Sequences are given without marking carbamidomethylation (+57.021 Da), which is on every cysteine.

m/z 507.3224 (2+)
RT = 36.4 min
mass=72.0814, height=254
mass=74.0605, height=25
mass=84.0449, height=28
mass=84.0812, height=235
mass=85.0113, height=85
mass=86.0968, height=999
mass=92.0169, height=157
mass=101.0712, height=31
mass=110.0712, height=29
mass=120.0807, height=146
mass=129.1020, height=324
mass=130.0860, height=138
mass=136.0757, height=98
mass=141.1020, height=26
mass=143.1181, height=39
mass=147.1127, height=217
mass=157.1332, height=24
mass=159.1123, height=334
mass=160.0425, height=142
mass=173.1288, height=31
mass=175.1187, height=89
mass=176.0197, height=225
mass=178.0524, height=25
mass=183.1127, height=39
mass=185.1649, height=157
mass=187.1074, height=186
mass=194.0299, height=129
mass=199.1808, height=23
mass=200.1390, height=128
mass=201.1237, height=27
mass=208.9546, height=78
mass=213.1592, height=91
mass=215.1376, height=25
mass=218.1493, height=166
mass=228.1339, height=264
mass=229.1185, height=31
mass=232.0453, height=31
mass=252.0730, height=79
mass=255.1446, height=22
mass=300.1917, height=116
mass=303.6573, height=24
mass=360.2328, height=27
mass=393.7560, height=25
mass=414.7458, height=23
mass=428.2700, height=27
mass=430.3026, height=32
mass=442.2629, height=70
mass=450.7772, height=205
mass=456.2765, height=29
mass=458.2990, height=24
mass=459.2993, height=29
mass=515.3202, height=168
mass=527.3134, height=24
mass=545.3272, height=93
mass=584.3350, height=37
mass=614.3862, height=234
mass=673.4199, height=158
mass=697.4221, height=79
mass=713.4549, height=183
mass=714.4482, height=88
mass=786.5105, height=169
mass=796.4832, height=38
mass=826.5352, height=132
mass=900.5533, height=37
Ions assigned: y1 +K at 147.11; y2 +A at 218.15; y4 +IV at 430.30; y5 +D at 545.33; y6 +K at 673.42; y7 +L at 786.51; y7 2+ at 393.76; y8 +N at 900.55; y8 2+ at 450.78; b2 +LN at 228.13; b5 +LKD at 584.34; b6 +I at 697.42; b7 +V at 796.48; y1-H2O at 129.10; y1-NH3 at 130.09; y2-NH3 at 201.12; y3-NH3 at 300.19; y5-H2O at 527.31; y8-NH3 2+ at 442.26; a2 at 200.14; int IV-CO at 185.16; int IV at 213.16; int DI at 229.12; int KDIV at 456.28; V immonium at 72.08; K-NH3 immonium at 84.08; L/I immonium at 86.10
Candidates:
1. LNLKDIVAK - 0.99
Theoretical neutral mass: 1012.6281 Da; Explained intensity: 57%; Measured neutral mass: 1012.630 Da
Apparently also in the isolation window: SVIVVGPTLK (2+), giving b2 at 187.11; y4 at 458.30; y5 at 515.32; y6 at 614.39; y7 at 713.45; y8 at 826.54

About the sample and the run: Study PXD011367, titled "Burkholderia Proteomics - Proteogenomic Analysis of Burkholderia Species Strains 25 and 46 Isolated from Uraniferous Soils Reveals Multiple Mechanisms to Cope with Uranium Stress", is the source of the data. Organism(s): Burkholderia sp. H5.7(2011). Protease: trypsin. MS used: Q Exactive.